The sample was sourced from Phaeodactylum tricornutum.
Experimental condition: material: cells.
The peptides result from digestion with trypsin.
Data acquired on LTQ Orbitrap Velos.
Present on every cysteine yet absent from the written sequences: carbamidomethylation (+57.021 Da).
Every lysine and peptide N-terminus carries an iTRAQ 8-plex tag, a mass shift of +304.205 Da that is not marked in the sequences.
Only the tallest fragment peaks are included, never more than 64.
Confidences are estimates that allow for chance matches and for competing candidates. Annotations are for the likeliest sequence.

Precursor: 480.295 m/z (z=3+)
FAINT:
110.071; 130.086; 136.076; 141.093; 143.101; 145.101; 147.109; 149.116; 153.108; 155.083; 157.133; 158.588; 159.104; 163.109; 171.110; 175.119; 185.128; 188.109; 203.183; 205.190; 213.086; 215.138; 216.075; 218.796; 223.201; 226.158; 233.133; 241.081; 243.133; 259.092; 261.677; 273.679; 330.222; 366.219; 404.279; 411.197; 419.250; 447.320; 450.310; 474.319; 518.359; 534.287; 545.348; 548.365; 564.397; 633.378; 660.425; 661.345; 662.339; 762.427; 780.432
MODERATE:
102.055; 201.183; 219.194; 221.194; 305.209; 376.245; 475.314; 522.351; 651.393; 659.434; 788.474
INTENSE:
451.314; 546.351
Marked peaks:
451.314 y1
226.158 y1++
522.351 y2
261.677 y2++
651.393 y3
780.432 y4
376.245 b1
475.314 b2
546.351 b3
659.434 b4
788.474 b5
633.378 y3-H2O
762.427 y4-H2O
447.320 a2
518.359 a3
157.133 internal AI-CO
171.110 internal VA
185.128 internal AI
215.138 internal IE-CO
241.081 internal EE-H2O
243.133 internal IE
259.092 internal EE
102.055 E immonium
305.209 intact tag
Plausible peptides:
1) AVAIEEAK (confidence 99%)
Chemical formula: C50[13C]14H111N15[15N]2O19
Calculated monoisotopic mass: 1437.8653 Da
Matched intensity: 70%
Bond coverage: 7 of 7
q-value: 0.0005
Protein match: 60S ribosomal protein L7a (PHATRDRAFT_23079, B7GA10)
Residues: 244-251